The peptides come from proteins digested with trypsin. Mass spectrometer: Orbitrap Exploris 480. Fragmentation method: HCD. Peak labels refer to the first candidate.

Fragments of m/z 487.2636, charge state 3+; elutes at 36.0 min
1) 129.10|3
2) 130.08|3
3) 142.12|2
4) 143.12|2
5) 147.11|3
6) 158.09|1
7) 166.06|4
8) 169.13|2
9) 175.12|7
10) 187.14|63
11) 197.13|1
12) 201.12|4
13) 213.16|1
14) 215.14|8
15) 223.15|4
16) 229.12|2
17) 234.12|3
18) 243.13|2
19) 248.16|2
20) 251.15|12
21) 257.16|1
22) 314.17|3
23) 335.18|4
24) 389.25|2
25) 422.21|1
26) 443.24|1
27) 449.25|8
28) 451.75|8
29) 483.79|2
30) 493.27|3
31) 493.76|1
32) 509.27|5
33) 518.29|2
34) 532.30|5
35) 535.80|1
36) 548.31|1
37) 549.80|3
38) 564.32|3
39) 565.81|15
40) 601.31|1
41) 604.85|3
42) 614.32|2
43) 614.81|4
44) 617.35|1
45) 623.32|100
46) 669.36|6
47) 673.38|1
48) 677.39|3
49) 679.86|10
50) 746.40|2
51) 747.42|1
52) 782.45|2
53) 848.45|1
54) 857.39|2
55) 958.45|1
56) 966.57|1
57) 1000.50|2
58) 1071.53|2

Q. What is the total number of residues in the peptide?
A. 12 residues.

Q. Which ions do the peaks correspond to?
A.
y1-NH3 158.09
y1 175.12
a2 187.14
b2-H2O 197.13
internal ID-CO 201.12
b2 215.14
internal ID 229.12
y3 389.25
b7^2 422.21
b4 443.24
y7^2 451.75
y8^2 509.27
y4 518.29
y9^2 565.81
y10-H2O^2 614.32
y10-NH3^2 614.81
y5 617.35
y10^2 623.32
y11^2 679.86
y6 746.40
y8-NH3 1000.50
b9 1071.53

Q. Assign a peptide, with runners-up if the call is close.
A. TIDIDREVETLR
Estimated probability: 0.99